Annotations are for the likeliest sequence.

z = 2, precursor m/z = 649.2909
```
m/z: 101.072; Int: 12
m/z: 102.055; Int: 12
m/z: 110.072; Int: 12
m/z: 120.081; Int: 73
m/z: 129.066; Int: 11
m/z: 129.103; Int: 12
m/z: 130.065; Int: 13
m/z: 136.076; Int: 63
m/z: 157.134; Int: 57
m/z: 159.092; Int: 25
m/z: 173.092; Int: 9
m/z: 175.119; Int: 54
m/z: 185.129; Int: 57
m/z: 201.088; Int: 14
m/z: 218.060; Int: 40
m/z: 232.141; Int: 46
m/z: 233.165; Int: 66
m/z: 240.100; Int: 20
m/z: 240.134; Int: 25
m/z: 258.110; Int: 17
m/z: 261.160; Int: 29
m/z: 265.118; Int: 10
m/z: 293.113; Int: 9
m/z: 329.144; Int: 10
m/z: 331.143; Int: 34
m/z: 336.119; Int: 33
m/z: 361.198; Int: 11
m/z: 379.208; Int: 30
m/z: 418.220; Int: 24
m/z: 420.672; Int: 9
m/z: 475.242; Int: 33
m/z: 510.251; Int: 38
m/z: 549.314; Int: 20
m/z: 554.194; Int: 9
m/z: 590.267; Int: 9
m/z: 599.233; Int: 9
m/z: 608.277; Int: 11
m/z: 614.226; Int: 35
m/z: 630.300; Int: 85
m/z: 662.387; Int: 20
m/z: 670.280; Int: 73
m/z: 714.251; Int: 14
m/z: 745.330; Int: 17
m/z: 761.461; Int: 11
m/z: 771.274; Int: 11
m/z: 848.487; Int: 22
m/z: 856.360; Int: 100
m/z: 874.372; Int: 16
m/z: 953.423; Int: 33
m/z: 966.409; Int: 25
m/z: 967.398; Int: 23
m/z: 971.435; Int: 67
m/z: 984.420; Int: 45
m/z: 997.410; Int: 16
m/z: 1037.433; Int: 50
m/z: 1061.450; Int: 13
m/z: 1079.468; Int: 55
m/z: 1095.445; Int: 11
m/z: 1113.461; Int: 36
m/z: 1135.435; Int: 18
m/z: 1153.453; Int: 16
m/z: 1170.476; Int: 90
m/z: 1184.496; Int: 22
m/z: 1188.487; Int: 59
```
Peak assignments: 175.12 = y1, 232.14 = y2, 379.21 = y3, 510.25 = y4, 670.28 = y5, 856.36 = y6, 984.42 = y7, 1113.46 = y8, 1184.50 = y9, 185.13 = b2, 361.20 = y3-H2O, 967.40 = y7-NH3, 1095.45 = y8-H2O, 157.13 = a2, 329.14 = internal AEQ, 101.07 = imm. Q, 102.06 = imm. E, 120.08 = imm. F, 159.09 = imm. W
Potential peptides: {"LAEQWC(+57.02)MFGR": 0.90}
Calculated monoisotopic mass: 1296.5743 Da; Error: -5.5 ppm; Explained intensity: 38%; Cleavages seen: 9 of 9; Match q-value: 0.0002; Stretches of unproven order: none

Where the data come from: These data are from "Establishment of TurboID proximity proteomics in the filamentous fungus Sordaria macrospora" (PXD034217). Sample: Sordaria macrospora. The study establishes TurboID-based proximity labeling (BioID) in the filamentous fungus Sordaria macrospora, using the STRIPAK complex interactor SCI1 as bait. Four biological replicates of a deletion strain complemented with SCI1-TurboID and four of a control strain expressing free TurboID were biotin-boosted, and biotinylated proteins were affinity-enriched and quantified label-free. Sample conditions: material: mycelium; medium: Sordaria Westergaard's medium with 50 nM biotin and 40 mg/L arginine; time: 4 days growth; treatment: biotin boost 10 µM, 30 min; extract: biotin affinity purification (Strep-Tactin). The proteins had been digested by trypsin. The mass spectrometer used for acquisition was Q Exactive HF. Where isotope peaks gave a fragment's charge, it was converted to its singly charged m/z.